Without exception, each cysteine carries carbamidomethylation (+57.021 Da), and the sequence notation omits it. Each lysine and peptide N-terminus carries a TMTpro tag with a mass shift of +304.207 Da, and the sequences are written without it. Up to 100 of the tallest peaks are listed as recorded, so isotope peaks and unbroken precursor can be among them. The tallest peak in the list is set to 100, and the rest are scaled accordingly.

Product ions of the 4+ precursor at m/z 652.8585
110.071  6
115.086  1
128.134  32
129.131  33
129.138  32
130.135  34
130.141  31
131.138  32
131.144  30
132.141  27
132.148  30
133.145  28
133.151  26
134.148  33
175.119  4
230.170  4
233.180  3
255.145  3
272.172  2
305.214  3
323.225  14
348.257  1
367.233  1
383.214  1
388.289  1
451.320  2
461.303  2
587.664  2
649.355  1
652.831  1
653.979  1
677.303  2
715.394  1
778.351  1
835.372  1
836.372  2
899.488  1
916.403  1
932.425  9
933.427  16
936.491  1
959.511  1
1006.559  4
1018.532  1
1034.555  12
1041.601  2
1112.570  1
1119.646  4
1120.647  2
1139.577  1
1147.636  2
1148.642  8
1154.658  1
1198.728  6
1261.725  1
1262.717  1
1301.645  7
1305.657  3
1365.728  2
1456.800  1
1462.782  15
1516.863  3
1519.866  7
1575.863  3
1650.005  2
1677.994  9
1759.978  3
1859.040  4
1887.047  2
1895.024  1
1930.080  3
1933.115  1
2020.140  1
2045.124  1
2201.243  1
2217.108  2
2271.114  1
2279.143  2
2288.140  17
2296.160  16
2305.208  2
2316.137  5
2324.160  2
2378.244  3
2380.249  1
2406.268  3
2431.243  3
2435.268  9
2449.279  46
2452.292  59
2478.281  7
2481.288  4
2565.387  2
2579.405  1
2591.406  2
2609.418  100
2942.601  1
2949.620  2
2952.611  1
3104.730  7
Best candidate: RTEQSQLPKPGTSACSPR
Probability: 90%
Modifications: only the fixed ones
Precursor error: +0.0 ppm
Share of listed intensity explained: 48%
Species: Rattus norvegicus
Order taken from the database: R1-E3, Q4-Q6, P8-K9, S13-S16
Fragment matches:
128.134,reporter
129.131,reporter
129.138,reporter
130.135,reporter
130.141,reporter
131.138,reporter
131.144,reporter
132.141,reporter
132.148,reporter
133.145,reporter
133.151,reporter
134.148,reporter
175.119,y1+
255.145,y2-NH3+
272.172,y2+
305.214,cleaved tag
677.303,y6+
778.351,y7+
835.372,y8+
932.425,y9+
959.511,y15++
1006.559,a6+
1034.555,b6+
1119.646,a7+
1120.647,a7+ iso1
1147.636,b7+

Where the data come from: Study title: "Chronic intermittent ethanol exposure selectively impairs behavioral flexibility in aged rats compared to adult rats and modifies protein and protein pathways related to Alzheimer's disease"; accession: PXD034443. Source organism: Rattus norvegicus. Recorded for this sample: material: hippocampus; time: aged (70 weeks old at start); tmt mix: ethanol gavage and water gavage rats; fraction: 6. Proteins were cut into peptides with trypsin. For these measurements the instrument was Q Exactive HF.